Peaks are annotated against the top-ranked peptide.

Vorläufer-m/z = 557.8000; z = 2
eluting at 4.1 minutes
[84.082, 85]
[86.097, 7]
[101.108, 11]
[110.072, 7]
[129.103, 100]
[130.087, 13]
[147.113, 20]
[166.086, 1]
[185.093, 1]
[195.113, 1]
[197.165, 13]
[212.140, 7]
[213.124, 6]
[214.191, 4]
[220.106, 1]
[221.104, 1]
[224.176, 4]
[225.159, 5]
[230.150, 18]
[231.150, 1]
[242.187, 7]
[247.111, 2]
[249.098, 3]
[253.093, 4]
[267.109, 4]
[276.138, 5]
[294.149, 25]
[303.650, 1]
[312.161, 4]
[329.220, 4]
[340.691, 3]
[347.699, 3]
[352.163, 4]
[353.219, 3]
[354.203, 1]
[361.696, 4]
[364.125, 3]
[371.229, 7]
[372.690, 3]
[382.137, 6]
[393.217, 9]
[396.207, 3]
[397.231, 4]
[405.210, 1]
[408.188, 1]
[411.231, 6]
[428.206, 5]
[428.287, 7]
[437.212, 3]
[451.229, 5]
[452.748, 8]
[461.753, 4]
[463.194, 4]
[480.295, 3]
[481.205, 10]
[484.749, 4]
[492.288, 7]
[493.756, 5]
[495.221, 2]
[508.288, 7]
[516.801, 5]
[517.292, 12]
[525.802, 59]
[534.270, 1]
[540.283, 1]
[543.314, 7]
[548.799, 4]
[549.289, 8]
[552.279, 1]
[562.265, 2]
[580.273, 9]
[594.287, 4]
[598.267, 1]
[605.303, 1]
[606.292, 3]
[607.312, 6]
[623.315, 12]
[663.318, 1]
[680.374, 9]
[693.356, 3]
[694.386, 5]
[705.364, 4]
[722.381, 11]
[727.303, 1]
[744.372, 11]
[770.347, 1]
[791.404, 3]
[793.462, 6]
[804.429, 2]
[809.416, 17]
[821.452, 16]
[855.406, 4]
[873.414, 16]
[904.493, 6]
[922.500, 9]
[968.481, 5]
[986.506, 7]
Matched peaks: 84.082 -> K-17 immonium, 86.097 -> L/I immonium, 101.108 -> a1, 110.072 -> H immonium, 129.103 -> y1-18, 130.087 -> y1-17, 147.113 -> y1, 214.191 -> a2, 224.176 -> b2-18, 225.159 -> b2-17, 230.150 -> y2-64, 242.187 -> b2, 276.138 -> y2-18, 294.149 -> y2, 303.650 -> b5-17^2, 312.161 -> b5^2, 329.220 -> y3-64, 340.691 -> y6-64^2, 352.163 -> int HDV, 353.219 -> b3-18, 354.203 -> b3-17, 361.696 -> b6^2, 364.125 -> int EHD-18, 371.229 -> b3, 372.690 -> y6^2, 382.137 -> int EHD, 393.217 -> y3, 405.210 -> y7-64^2, 411.231 -> b7^2, 428.206 -> y7-18^2, 428.287 -> y4-64, 437.212 -> y7^2, 451.229 -> int HDVV, 461.753 -> y8-64^2, 480.295 -> a4, 481.205 -> int EHDV, 484.749 -> b8^2, 492.288 -> y4, 493.756 -> y8^2, 495.221 -> int IEHD, 508.288 -> b4, 525.802 -> precursor-64^2, 543.314 -> y5-64, 548.799 -> precursor-18^2, 549.289 -> precursor-17^2, 605.303 -> b5-18, 606.292 -> b5-17, 607.312 -> y5, 623.315 -> b5, 680.374 -> y6-64, 694.386 -> a6, 705.364 -> b6-17, 722.381 -> b6, 744.372 -> y6, 793.462 -> a7, 804.429 -> b7-17, 809.416 -> y7-64, 821.452 -> b7, 855.406 -> y7-18, 873.414 -> y7, 904.493 -> b8-64, 922.500 -> y8-64, 968.481 -> b8, 986.506 -> y8
Rank 1: KIEHDVVM[+15.9949]K
P(correct): 0.99
Other candidates: n/a
Theoretical neutral mass: 1113.5852 Da
Error: +0.2 ppm
Share of listed intensity explained: 85%
Neutral mass: 1113.585 Da
Residues whose order the peaks leave open: none

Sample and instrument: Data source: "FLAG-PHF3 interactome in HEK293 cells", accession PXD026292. The origin of the sample is Homo sapiens. Sample details: strain: HEK293T; material: cells (anti-FLAG immunoprecipitate); treatment: empty vector control; time: 48 h after transfection; extract: glycine eluate, trypsin digest. Peptides were produced with trypsin as the protease. Setup: Q Exactive, HCD.